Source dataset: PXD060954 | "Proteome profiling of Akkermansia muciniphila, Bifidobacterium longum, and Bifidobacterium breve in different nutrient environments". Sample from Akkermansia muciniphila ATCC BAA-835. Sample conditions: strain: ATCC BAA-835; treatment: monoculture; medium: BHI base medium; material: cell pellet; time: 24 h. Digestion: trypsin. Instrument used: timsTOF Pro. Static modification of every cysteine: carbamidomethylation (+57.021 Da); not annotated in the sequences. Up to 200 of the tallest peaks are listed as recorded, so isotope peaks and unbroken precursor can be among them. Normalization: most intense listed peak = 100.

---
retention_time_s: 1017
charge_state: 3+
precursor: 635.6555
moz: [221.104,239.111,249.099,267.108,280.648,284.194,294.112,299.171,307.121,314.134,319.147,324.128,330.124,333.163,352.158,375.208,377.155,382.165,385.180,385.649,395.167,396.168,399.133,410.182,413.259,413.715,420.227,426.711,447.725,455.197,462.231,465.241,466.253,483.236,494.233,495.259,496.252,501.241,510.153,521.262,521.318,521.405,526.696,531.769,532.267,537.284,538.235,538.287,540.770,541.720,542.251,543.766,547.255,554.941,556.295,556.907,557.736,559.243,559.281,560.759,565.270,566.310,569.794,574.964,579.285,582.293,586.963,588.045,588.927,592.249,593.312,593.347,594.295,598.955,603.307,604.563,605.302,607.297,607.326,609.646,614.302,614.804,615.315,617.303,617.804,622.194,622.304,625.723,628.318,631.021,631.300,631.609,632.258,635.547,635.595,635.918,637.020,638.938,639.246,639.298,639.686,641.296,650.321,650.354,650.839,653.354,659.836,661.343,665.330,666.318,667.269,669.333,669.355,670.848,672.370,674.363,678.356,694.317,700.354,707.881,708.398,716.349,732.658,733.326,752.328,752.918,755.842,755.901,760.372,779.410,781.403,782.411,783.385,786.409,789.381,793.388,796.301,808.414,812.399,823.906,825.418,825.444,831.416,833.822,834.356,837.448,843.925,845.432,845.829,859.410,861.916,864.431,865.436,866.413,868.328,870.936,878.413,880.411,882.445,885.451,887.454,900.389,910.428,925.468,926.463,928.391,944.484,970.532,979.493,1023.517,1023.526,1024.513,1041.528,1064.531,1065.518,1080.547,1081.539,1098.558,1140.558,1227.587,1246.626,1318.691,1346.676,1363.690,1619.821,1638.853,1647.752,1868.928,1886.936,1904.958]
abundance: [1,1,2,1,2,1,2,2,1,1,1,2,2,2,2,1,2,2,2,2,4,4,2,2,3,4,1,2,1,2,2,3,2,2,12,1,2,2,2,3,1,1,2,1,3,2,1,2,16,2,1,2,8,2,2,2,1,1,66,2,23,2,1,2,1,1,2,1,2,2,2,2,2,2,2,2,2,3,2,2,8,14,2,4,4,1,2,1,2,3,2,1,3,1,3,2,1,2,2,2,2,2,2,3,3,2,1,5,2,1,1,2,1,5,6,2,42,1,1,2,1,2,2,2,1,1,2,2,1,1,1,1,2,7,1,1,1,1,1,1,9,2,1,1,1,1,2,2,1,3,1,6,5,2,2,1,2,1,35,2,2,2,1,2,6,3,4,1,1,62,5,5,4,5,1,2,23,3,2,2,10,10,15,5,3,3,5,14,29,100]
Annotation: nothing assigned
Rank 1: none found